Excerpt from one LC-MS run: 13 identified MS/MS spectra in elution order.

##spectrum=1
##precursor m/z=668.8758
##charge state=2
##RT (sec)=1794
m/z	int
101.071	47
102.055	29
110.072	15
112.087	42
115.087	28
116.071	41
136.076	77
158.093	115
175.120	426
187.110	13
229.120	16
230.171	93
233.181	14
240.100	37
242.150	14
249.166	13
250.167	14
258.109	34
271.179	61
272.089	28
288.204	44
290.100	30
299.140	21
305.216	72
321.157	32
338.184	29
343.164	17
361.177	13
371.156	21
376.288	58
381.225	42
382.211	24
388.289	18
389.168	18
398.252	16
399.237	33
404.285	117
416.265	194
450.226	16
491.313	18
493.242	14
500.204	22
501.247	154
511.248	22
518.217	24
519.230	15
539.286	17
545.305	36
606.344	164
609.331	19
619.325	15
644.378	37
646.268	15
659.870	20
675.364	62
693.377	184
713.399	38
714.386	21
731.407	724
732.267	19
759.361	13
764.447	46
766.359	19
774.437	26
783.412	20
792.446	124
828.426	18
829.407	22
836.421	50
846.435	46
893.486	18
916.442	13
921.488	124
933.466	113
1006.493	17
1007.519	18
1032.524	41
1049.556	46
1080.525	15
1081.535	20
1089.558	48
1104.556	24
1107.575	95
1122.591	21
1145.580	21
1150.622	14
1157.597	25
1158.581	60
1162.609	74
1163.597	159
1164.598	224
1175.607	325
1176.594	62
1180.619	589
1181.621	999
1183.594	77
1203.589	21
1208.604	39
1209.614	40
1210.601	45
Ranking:
1. (tmtpro)-VSDSVEQLR	almost certain
Mods: a TMTpro tag on the N-terminus
Calculated monoisotopic mass: 1335.7319 Da
Protein's organism: Mus musculus
Fragment annotation: 101.071 [imm(Q)], 102.055 [imm(E)], 112.087 [imm(R-17)], 158.093 [y1-17], 175.120 [y1], 187.110 [int(SV)], 229.120 [int(VE)], 240.100 [int(EQ-18)], 242.150 [int(QL)], 258.109 [int(EQ)], 271.179 [y2-17], 272.089 [int(SDS-18)], 288.204 [y2], 290.100 [int(SDS)], 305.216 [whole tag], 376.288 [a1], 389.168 [int(SDSV)], 398.252 [y3-18], 399.237 [y3-17], 404.285 [b1], 416.265 [y3], 491.313 [b2], 545.305 [y4], 606.344 [b3], 644.378 [y5], 659.870 [precursor-18^2], 675.364 [b4-18], 693.377 [b4], 713.399 [y6-18], 714.386 [y6-17], 731.407 [y6], 764.447 [a5], 774.437 [b5-18], 792.446 [b5], 828.426 [y7-18], 829.407 [y7-17], 846.435 [y7], 916.442 [y8-17], 921.488 [b6], 933.466 [y8], 1032.524 [b7-17], 1049.556 [b7]

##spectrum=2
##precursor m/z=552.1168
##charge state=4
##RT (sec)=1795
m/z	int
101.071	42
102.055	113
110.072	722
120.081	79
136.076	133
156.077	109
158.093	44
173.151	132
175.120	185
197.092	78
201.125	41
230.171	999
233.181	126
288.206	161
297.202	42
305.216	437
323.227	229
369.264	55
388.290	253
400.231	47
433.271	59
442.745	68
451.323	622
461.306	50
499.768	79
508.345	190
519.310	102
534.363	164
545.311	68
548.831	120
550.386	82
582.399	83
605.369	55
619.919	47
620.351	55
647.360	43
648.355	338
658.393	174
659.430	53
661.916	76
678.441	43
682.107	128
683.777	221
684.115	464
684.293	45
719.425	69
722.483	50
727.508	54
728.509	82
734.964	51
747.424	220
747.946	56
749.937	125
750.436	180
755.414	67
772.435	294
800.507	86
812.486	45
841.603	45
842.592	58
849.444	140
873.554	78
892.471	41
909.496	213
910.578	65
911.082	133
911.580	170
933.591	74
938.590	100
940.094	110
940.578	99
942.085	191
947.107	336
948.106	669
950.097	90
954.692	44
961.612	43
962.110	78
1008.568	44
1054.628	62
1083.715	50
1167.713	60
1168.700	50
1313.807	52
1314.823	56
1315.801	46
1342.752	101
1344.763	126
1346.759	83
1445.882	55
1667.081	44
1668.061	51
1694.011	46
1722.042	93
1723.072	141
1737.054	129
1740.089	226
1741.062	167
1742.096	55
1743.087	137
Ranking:
1. (tmtpro)-K(tmtpro)TEELLK(tmtpro)K(tmtpro)	highly likely
Mods: a TMTpro tag on the N-terminus, a TMTpro tag on K1, a TMTpro tag on K7 and a TMTpro tag on K8
Calculated monoisotopic mass: 2204.4250 Da
Protein's organism: Mus musculus
Fragment annotation: 102.055 [imm(E)], 305.216 [whole tag], 369.264 [b1^2], 451.323 [y1], 548.831 [b4^2], 605.369 [b5^2], 619.919 [y5^2], 661.916 [b6^2], 734.964 [y7^2]

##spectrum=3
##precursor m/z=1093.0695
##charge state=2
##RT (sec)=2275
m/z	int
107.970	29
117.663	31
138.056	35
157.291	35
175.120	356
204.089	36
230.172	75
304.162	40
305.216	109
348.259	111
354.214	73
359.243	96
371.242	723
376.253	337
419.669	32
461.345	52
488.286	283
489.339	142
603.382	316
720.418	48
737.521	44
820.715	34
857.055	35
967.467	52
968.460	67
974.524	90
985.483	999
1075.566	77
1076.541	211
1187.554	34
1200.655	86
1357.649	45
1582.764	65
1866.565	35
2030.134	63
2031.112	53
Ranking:
1. (tmtpro)-AINPQGLSDPSPMSDPVR	highly likely
Mods: a TMTpro tag on the N-terminus
Calculated monoisotopic mass: 2184.1170 Da
Protein's organism: Mus musculus
Fragment annotation: 175.120 [y1], 305.216 [whole tag], 348.259 [a1], 354.214 [y3-17], 371.242 [y3], 376.253 [b1], 461.345 [a2], 489.339 [b2], 603.382 [b3], 967.467 [y9-18], 968.460 [y9-17], 985.483 [y9], 1200.655 [b9], 1357.649 [y13], 1582.764 [y15]

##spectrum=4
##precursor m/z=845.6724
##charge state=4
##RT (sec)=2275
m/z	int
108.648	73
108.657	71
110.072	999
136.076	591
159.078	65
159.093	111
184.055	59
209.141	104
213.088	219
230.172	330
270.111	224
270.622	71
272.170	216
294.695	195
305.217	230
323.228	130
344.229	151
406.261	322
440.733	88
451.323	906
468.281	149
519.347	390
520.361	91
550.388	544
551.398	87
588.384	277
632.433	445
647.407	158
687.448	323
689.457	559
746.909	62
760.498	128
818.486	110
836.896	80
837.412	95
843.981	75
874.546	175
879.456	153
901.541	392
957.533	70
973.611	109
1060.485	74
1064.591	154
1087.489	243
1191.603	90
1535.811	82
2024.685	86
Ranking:
1. (tmtpro)-TLLGPDYSDENDYTHTSYNAMHVK(tmtpro)	highly likely
Mods: a TMTpro tag on the N-terminus and a TMTpro tag on K24
Calculated monoisotopic mass: 3378.6324 Da
Protein's organism: Mus musculus
Fragment annotation: 110.072 [imm(H)], 136.076 [imm(Y)], 213.088 [int(PD)], 270.111 [int(GPD)], 305.217 [whole tag], 344.229 [y3^2], 406.261 [b1], 451.323 [y1], 519.347 [b2], 550.388 [y2], 632.433 [b3], 687.448 [y3], 689.457 [b4], 818.486 [y4], 901.541 [b6], 1064.591 [b7]

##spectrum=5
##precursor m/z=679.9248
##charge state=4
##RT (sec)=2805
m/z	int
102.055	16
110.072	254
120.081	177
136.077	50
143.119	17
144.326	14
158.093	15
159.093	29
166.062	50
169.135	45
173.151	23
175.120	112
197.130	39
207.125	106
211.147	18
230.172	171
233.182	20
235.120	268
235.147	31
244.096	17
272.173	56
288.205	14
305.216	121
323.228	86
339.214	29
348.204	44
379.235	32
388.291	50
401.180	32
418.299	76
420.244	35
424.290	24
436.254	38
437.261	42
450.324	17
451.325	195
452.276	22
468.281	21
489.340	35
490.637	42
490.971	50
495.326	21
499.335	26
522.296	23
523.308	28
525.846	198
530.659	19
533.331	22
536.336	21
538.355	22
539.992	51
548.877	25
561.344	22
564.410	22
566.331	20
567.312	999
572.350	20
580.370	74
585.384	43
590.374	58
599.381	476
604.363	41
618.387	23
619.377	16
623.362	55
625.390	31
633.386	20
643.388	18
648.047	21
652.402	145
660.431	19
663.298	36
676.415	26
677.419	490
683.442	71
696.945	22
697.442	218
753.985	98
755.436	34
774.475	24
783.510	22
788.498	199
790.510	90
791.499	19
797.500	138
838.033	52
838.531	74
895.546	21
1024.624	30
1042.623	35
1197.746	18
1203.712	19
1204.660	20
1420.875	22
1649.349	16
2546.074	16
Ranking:
1. (tmtpro)-LAEK(tmtpro)FPVISVPHLPEK(tmtpro)	almost certain
Mods: a TMTpro tag on the N-terminus, a TMTpro tag on K4 and a TMTpro tag on K16
Calculated monoisotopic mass: 2715.6509 Da
Protein's organism: Mus musculus
Fragment annotation: 102.055 [imm(E)], 110.072 [imm(H)], 120.081 [imm(F)], 169.135 [int(PV-28)], 197.130 [int(PV)], 207.125 [int(PH-28)], 211.147 [int(LP)], 235.120 [int(PH)], 305.216 [whole tag], 339.214 [y3^2], 348.204 [int(PHL)], 418.299 [b1], 451.325 [y1], 489.340 [b2], 525.846 [b4^2], 580.370 [y2], 590.374 [a3], 599.381 [b5^2], 618.387 [b3], 677.419 [y3], 697.442 [b7^2], 753.985 [b8^2], 788.498 [b9-18^2], 790.510 [y4], 797.500 [b9^2], 838.033 [b10-18^2], 838.531 [b10-17^2], 895.546 [b11^2], 1024.624 [y6], 1197.746 [b5]

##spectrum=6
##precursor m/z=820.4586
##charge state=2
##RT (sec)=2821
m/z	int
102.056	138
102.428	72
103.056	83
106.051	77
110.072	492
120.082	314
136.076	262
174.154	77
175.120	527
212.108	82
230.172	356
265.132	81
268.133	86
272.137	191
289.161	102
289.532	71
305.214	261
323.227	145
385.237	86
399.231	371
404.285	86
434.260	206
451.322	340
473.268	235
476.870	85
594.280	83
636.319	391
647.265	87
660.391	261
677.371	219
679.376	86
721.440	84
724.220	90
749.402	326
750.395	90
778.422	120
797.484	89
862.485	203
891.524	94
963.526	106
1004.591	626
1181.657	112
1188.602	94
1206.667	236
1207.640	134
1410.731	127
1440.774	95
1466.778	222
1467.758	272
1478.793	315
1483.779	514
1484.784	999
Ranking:
1. (tmtpro)-ESDIITAFAVNR	almost certain
Mods: a TMTpro tag on the N-terminus
Calculated monoisotopic mass: 1638.8902 Da
Protein's organism: Mus musculus
Fragment annotation: 102.056 [imm(E)], 120.082 [imm(F)], 175.120 [y1], 272.137 [y2-17], 289.161 [y2], 305.214 [whole tag], 434.260 [b1], 636.319 [b3], 677.371 [y6], 749.402 [b4], 778.422 [y7], 862.485 [b5], 963.526 [b6], 1004.591 [y9], 1181.657 [b8], 1206.667 [y11]

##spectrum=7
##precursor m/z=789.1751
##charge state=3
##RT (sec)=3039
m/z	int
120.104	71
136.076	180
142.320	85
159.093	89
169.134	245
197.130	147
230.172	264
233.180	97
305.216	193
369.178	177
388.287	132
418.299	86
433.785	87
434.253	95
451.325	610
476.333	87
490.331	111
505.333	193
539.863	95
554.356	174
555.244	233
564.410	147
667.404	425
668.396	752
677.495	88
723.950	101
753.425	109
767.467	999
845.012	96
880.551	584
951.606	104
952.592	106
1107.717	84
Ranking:
1. (tmtpro)-EK(tmtpro)IQPEILELIK(tmtpro)	almost certain
Mods: a TMTpro tag on the N-terminus, a TMTpro tag on K2 and a TMTpro tag on K12
Calculated monoisotopic mass: 2364.4814 Da
Fragment annotation: 305.216 [whole tag], 433.785 [b2^2], 434.253 [b1], 451.325 [y1], 490.331 [b3^2], 554.356 [b4^2], 564.410 [y2], 667.404 [b6^2], 677.495 [y3], 723.950 [b7^2], 845.012 [b9^2], 1107.717 [b4]

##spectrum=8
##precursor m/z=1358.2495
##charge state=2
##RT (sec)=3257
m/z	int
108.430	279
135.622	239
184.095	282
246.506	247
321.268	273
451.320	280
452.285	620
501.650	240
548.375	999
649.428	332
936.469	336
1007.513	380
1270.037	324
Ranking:
1. (tmtpro)-FPEEEAPSTVLSQSLFTPK(tmtpro)	highly likely
Mods: a TMTpro tag on the N-terminus and a TMTpro tag on K19
Calculated monoisotopic mass: 2714.4664 Da
Protein's organism: Mus musculus
Fragment annotation: 451.320 [y1], 452.285 [b1], 548.375 [y2], 649.428 [y3], 936.469 [b5], 1007.513 [b6]

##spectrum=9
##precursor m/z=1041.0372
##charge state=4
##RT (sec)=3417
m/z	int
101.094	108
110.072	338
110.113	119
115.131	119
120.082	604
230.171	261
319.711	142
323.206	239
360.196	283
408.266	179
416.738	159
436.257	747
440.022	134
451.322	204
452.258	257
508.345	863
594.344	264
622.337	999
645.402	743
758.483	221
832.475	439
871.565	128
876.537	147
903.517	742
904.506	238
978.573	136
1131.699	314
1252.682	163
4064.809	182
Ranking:
1. (tmtpro)-MWPLAFGSGVGLGMAYSNC(cam)QHDFQAPYLLHGK(tmtpro)	highly likely
Mods: a TMTpro tag on the N-terminus, carbamidomethylation on C19 and a TMTpro tag on K32
Calculated monoisotopic mass: 4160.0720 Da
Protein's organism: Mus musculus
Fragment annotation: 110.072 [imm(H)], 120.082 [imm(F)], 323.206 [y3^2], 408.266 [a1], 436.257 [b1], 451.322 [y1], 508.345 [y2], 594.344 [a2], 622.337 [b2], 645.402 [y3], 758.483 [y4], 832.475 [b4], 871.565 [y5], 903.517 [b5], 1131.699 [y7]

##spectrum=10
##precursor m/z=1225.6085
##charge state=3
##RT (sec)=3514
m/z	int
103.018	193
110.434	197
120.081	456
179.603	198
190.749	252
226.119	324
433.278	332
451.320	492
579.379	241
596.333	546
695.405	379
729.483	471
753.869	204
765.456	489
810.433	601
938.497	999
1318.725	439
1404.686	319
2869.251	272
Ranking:
1. (tmtpro)-QYVDQFGFDVVTC(cam)C(cam)GYLPQVNDWQK(tmtpro)	highly likely
Mods: a TMTpro tag on the N-terminus, carbamidomethylation on C13, carbamidomethylation on C14 and a TMTpro tag on K25
Calculated monoisotopic mass: 3673.7831 Da
Protein's organism: Mus musculus
Fragment annotation: 120.081 [imm(F)], 226.119 [int(PQ)], 433.278 [b1], 451.320 [y1], 579.379 [y2], 596.333 [b2], 695.405 [b3], 765.456 [y3], 810.433 [b4], 938.497 [b5], 1318.725 [y8], 1404.686 [b9]

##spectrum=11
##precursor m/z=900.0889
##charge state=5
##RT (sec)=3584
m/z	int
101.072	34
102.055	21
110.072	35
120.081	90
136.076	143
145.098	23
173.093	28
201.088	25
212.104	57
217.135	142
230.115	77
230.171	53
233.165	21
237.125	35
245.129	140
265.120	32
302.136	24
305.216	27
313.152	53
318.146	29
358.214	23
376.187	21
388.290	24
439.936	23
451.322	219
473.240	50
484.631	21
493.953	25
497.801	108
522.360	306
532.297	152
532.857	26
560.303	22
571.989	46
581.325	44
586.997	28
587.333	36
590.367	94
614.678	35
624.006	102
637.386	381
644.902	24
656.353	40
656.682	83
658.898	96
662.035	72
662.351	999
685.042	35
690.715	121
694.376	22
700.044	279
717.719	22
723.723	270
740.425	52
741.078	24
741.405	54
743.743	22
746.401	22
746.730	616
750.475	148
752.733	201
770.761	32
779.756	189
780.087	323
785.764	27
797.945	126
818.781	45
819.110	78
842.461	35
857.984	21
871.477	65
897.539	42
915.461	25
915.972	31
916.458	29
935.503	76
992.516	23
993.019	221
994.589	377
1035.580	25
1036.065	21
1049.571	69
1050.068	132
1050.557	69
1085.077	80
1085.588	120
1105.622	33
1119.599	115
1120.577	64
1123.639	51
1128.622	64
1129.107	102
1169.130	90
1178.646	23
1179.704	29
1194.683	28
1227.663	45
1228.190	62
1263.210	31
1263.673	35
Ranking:
1. (tmtpro)-VK(tmtpro)VENHYDFQDIASVVALTQTYATAEPFIDAK(tmtpro)	highly likely
Mods: a TMTpro tag on the N-terminus, a TMTpro tag on K2 and a TMTpro tag on K32
Calculated monoisotopic mass: 4495.4097 Da
Protein's organism: Mus musculus
Fragment annotation: 101.072 [imm(Q)], 102.055 [imm(E)], 110.072 [imm(H)], 120.081 [imm(F)], 136.076 [imm(Y)], 302.136 [int(TAE)], 305.216 [whole tag], 358.214 [int(PFI)], 376.187 [int(FID)], 451.322 [y1], 473.240 [int(PFID)], 497.801 [y6^2], 522.360 [y2], 532.857 [b4^2], 637.386 [y3], 750.475 [y4], 897.539 [y5], 992.516 [b11^2], 994.589 [y6], 1105.622 [y7-18], 1119.599 [b14-17^2], 1123.639 [y7], 1169.130 [b15-17^2], 1194.683 [y8]

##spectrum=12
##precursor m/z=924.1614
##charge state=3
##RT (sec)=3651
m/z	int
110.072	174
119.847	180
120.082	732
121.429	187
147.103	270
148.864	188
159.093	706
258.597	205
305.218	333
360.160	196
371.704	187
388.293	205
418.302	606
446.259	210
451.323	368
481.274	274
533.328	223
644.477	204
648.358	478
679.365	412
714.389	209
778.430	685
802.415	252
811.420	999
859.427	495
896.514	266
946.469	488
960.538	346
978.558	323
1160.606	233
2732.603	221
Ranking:
1. (tmtpro)-GESTVLSFVSWLTLSGPEQSSVR	highly likely
Mods: a TMTpro tag on the N-terminus
Calculated monoisotopic mass: 2769.4510 Da
Protein's organism: Mus musculus
Fragment annotation: 120.082 [imm(F)], 159.093 [imm(W)], 305.218 [whole tag], 679.365 [b4], 778.430 [b5], 802.415 [y7], 859.427 [y8], 946.469 [y9], 960.538 [b7-18], 978.558 [b7], 1160.606 [y11]

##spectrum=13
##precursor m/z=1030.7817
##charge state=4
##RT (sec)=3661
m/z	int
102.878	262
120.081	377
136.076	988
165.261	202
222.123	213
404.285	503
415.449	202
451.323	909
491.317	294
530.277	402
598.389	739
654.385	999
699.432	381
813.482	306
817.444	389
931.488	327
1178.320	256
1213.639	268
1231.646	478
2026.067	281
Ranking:
1. (tmtpro)-VSYYNQATPGFLNYVTTNVSGLSSEFYNTFK(tmtpro)	highly likely
Mods: a TMTpro tag on the N-terminus and a TMTpro tag on K31
Calculated monoisotopic mass: 4119.0763 Da
Protein's organism: Mus musculus
Fragment annotation: 120.081 [imm(F)], 136.076 [imm(Y)], 404.285 [b1], 451.323 [y1], 491.317 [b2], 598.389 [y2], 654.385 [b3], 699.432 [y3], 813.482 [y4], 817.444 [b4], 931.488 [b5], 1231.646 [b8]

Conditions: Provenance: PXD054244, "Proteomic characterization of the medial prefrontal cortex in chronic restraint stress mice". Biological source: Mus musculus. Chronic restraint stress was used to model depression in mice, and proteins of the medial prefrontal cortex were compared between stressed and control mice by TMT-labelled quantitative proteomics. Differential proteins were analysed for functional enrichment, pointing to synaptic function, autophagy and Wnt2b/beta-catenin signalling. Sample conditions: material: medial prefrontal cortex. Peptides were generated by digestion with trypsin. What were the spectra measured on? Orbitrap Fusion Lumos.